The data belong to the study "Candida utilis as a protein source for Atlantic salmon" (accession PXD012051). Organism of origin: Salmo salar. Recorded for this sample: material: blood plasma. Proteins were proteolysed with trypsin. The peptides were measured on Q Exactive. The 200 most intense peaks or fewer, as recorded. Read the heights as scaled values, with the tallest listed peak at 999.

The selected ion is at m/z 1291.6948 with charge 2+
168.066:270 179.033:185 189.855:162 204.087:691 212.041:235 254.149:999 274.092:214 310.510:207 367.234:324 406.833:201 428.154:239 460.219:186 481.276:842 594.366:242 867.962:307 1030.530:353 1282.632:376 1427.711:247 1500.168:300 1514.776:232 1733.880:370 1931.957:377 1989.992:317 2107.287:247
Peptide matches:
1. [Delta:H(2)C(2)]-INLNLGPTPIQIHDLTYMFLSR (confidence 40%)
Fragment matches: 254.149: b2, 367.234: b3, 481.276: b4, 594.366: b5, 1030.530: y8, 1282.632: y10, 1733.880: y14